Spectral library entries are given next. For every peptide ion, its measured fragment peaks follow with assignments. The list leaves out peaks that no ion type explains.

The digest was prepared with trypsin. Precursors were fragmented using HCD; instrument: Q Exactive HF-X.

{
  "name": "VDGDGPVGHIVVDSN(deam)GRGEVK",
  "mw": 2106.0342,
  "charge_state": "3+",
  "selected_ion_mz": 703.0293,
  "mz": [129.1043, 130.0886, 147.1149, 187.1105, 215.1038, 246.1849, 323.1924, 387.1566, 424.2223, 631.6614, 645.3779, 670.0090, 697.0237, 734.3929, 742.3947, 832.4542, 847.4388, 860.9642, 931.4576, 946.9921, 962.4690, 1004.5044, 1061.5422, 1160.6102],
  "intensity": [345, 178, 419, 317, 457, 334, 284, 143, 311, 238, 217, 152, 140, 258, 999, 245, 241, 538, 138, 482, 173, 381, 139, 130],
  "label": ["y1-H2O", "y1-NH3", "y1", "a2", "b2", "y2", "y6^2", "b4", "y8^2", "y19^3", "y6", "y20^3", "p-H2O^3", "y14^2", "y7-H2O", "y16^2", "y8", "y17^2", "b19^2", "y19^2", "y9", "y20^2", "y10", "y11"]
}
Estimated probability: 98%